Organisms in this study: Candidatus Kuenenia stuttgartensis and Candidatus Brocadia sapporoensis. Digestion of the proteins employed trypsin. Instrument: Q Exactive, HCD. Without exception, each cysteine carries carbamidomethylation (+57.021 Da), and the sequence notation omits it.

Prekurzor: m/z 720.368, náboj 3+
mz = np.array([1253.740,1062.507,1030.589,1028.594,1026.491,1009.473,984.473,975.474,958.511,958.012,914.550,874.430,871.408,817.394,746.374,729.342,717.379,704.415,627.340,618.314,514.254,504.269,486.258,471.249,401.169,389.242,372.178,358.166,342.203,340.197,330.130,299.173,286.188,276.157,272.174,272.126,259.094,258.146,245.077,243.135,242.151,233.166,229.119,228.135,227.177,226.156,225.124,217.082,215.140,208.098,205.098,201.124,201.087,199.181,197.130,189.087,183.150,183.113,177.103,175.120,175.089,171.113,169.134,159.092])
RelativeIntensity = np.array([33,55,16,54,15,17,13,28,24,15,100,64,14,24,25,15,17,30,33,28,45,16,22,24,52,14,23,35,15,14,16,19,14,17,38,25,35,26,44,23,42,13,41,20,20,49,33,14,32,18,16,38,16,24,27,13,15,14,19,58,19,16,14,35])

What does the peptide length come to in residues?
Residue count: 20.

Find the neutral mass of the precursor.
Take the m/z, subtract 1.00728, multiply what remains by 3, and you get 2158.082 Da.

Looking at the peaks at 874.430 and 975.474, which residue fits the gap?
Spacing 101.044 -> threonine (T), residue mass 101.048.

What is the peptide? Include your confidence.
{"AAEEIILDEISTGAQNDIEK": 0.99}

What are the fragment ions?
258.146,y2-H2O
272.126,b3
276.157,y2
330.130,AEE internal
342.203,ILD internal
372.178,EEI internal
389.242,y3
401.169,b4
471.249,ILDE internal
486.258,y4-H2O
504.269,y4
514.254,b5
618.314,y5
627.340,b6
729.342,y6-NH3
746.374,y6
874.430,y8
975.474,y9
1062.507,y10

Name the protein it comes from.
Fragment of protease, ATP-dependent zinc-metallo (Part 3) (ftsH_1, A0A2C9CCD6, Kuenenia stuttgartiensis), residues 6 to 25; it is shared, with other genes numbering 1.